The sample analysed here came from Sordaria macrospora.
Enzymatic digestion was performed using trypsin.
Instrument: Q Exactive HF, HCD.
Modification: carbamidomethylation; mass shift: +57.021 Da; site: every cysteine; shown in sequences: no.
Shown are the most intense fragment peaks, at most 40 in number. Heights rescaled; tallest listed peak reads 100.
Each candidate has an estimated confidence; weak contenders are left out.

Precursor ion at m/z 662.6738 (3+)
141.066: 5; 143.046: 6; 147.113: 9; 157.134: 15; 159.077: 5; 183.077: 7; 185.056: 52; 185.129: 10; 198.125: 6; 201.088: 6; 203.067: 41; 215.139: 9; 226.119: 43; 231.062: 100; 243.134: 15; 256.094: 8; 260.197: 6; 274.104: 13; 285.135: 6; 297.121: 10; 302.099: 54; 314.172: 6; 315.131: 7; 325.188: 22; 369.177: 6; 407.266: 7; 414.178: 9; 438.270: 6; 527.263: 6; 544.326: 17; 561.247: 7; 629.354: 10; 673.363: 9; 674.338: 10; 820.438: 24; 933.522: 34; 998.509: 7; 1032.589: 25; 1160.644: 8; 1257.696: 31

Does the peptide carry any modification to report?
None.

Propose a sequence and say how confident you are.
DDALEANPQVIFEHFLK - 99%

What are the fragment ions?
147.113 → y1
260.197 → y2
407.266 → y3
544.326 → y4
673.363 → y5
820.438 → y6
933.522 → y7
1032.589 → y8
1160.644 → y9
1257.696 → y10
629.354 → y10++
231.062 → b2
302.099 → b3
203.067 → a2
274.104 → a3
157.134 → internal AL-CO
183.077 → internal EA-H2O
185.129 → internal AL
198.125 → internal PQ-CO
201.088 → internal EA
215.139 → internal LE-CO
226.119 → internal PQ
243.134 → internal LE
285.135 → internal HF
297.121 → internal EAN-H2O
314.172 → internal ALE
315.131 → internal EAN
325.188 → internal PQV
414.178 → internal FEH
438.270 → internal PQVI
527.263 → internal IFEH
561.247 → internal FEHF

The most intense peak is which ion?
What appears at m/z 231.062 is b2, namely the first 2 residues (DD), charge 1+.

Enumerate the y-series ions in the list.
y1, y2, y3, y4, y5, y6, y7, y8, y9 and y10.

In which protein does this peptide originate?
Glycine cleavage system P protein (SMACR_05995, A0A8S8ZUT7), residues 529 to 545.